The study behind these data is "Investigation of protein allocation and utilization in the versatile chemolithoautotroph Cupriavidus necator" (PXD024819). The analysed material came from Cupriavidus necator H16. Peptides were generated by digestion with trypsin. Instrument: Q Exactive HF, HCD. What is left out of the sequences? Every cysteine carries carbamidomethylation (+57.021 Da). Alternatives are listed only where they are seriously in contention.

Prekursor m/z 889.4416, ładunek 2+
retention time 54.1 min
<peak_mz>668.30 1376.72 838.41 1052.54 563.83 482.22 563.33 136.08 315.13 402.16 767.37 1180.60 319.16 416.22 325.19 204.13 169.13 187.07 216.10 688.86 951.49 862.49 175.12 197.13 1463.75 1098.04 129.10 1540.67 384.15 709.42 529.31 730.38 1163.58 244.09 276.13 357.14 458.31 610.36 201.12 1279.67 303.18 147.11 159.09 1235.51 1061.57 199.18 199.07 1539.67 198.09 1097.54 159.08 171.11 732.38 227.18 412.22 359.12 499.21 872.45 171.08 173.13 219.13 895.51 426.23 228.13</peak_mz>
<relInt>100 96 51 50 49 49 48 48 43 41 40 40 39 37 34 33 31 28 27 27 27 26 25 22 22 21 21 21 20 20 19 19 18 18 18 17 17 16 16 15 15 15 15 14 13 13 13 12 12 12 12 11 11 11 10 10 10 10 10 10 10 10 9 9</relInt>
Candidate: ADQSPVQTLAVWYDGK (prob. 99%)
Monoisotopic mass: 1776.8683 Da
Intensity explained: 68%
Bonds covered: 14 of 15
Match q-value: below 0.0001
Protein match: DUF2271 domain-containing protein (H16_B2503, Q0JY89)
Measured neutral mass: 1776.869 Da
Stretches of unproven order: A1-D2
Fragment assignments:
129.10 y1-H2O
136.08 immonium Y
147.11 y1
159.08 a2
159.09 immonium W
169.13 int. PV-CO
171.11 int. AV
187.07 b2
197.13 int. PV
198.09 int. QS-H2O
204.13 y2
216.10 int. QS
228.13 int. VQ
244.09 int. DQ
315.13 b3
319.16 y3
325.19 int. PVQ
384.15 b4-H2O
402.16 b4
412.22 int. QSPV
426.23 int. PVQT
482.22 y4
499.21 b5
610.36 int. PVQTLA
668.30 y5
688.86 y12^2
732.38 y13^2
767.37 y6
838.41 y7
951.49 y8
1052.54 y9
1163.58 y10-NH3
1180.60 y10
1279.67 y11
1376.72 y12
1463.75 y13